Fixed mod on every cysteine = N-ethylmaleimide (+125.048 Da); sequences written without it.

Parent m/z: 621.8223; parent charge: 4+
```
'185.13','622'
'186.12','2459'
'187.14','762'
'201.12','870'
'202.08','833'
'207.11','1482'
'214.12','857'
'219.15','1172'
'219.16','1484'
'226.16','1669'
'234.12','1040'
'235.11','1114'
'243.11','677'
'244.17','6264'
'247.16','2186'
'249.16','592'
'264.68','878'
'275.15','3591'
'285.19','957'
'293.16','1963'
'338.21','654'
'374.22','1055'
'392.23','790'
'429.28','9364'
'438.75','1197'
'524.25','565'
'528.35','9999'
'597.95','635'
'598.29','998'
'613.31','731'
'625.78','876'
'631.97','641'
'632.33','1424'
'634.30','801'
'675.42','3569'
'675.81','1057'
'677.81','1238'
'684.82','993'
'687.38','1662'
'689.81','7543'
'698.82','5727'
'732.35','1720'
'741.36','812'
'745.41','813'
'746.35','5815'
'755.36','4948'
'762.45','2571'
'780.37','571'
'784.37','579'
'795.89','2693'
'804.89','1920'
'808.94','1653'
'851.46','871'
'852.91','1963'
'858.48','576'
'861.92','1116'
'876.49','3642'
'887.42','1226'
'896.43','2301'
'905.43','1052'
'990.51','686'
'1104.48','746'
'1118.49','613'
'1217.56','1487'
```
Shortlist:
* [+42.0106]-IHVNYEFAHDQLVNSFVGKPK: 85%
* other: 15%
Modified residues: acetylation on the N-terminus | Precursor mass error: +0.1 ppm | Bonds covered: 10 of 20 | Source protein: Glucosidase II subunit alpha (GCS2alpha, Q7KMM4) | Location: 842-862 | Taxon: Drosophila melanogaster | Measured neutral mass: 2483.260 Da | Order not shown by the fragments: I1-H2, N4-Q11, G18-K19, P20-K21
Fragment ions:
y2: 244.17
y4: 429.28
y5: 528.35
y5^2+: 264.68
y6: 675.42
y6^2+: 338.21
y7: 762.45
y8: 876.49
y8^2+: 438.75
b2: 293.16
b3: 392.23
b11^2+: 698.82
b12^2+: 755.36
b13^2+: 804.89
b14^2+: 861.92
b15^2+: 905.43
y2-H2O: 226.16
y8-H2O: 858.48
b2-H2O: 275.15
b3-H2O: 374.22
b6-H2O: 780.37
b10-H2O^2+: 625.78
b11-H2O^2+: 689.81
b12-H2O^2+: 746.35
b13-H2O^2+: 795.89
b14-H2O^2+: 852.91
b15-H2O^2+: 896.43
int. GK: 186.12
int. NS: 202.08
int. SF-CO: 207.11
int. VN: 214.12
int. SF: 235.11
int. VGK: 285.19

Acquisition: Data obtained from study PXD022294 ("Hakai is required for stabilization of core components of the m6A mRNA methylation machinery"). The sample was obtained from Drosophila melanogaster. The sample: strain: S2R+; material: cells; genotype: control knockdown (lacZ dsRNA). Proteolysis: trypsin. Acquired on Q Exactive Plus with HCD.